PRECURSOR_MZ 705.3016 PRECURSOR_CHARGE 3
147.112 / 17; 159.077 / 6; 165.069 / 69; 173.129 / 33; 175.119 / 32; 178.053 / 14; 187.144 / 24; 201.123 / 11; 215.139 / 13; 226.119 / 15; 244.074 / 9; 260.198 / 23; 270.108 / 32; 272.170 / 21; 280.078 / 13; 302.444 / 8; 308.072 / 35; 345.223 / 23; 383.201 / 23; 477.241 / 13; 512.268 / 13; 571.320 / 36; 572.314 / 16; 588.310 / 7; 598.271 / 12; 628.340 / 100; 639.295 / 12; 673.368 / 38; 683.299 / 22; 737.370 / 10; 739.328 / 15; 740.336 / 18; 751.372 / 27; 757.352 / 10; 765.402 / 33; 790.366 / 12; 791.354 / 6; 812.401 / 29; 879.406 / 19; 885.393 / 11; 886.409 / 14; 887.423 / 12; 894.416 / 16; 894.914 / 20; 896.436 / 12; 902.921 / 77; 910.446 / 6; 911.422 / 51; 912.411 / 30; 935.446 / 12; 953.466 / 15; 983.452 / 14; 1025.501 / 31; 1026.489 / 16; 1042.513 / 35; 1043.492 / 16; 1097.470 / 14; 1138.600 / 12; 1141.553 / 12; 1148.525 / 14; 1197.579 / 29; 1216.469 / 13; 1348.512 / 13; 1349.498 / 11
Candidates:
1. M[Oxidation]C[Carbamidomethyl]PQLQQYEMHGPEGLR + an aluminium ion in place of three protons (+23.958 Da) (site open): highly likely, 90%
Protein match: Alpha-2-macroglobulin (A2M, P01023)
Position in protein: 688-704
Precursor neutral mass: 2112.883 Da
Peaks accounted for:
mz,ion
175.119,y1
244.074,b2-CH4SO
280.078,a2
308.072,b2
345.223,y3
383.201,y7++
571.320,y5
628.340,y6
765.402,y7
791.354,y13++
879.406,y8-NH3
894.914,y15-H2O++
896.436,y8
1349.498,b10

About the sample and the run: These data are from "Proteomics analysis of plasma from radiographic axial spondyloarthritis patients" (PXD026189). Sample source (organism): Homo sapiens. Experimental condition: material: depleted plasma; treatment: adalimumab; clinical group: axial spondyloarthritis, non-responder. The proteins had been digested by trypsin. MS instrument: Q Exactive HF.